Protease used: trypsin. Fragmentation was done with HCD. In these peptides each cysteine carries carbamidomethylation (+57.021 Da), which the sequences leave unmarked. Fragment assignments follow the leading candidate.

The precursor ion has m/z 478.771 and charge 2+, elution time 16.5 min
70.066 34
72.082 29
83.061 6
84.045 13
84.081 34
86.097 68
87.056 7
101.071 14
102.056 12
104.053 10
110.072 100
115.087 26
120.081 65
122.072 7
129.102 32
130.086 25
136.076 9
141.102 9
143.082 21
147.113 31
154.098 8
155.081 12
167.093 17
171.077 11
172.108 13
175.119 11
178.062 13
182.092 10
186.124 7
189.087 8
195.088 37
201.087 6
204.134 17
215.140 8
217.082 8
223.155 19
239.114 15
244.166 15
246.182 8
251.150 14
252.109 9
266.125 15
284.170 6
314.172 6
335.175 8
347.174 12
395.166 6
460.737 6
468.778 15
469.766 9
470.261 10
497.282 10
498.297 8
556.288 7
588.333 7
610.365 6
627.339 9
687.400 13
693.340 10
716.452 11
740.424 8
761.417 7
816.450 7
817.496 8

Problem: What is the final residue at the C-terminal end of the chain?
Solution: Lysine (K)

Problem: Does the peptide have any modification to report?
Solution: None.

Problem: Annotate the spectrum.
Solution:
  147.113 y1
  246.182 y2
  497.282 y4
  610.365 y5
  347.174 b3
  129.102 y1-H2O
  130.086 y1-NH3
  740.424 y6-NH3
  182.092 b2-H2O
  556.288 b5-H2O
  693.340 b6-H2O
  101.071 a1
  172.108 a2
  469.766 prec-H2O++
  470.261 prec-NH3++
  252.109 NH internal
  72.082 V immonium
  84.045 Q-NH3 immonium
  84.081 K-NH3 immonium
  86.097 L/I immonium
  87.056 N immonium
  110.072 H immonium
  120.081 F immonium

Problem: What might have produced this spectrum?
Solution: QAFLNHVK
Confidence: probable

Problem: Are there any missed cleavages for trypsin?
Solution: No.

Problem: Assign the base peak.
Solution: For m/z 110.072, the assignment is H immonium: the immonium ion of histidine.

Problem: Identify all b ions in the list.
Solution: b3.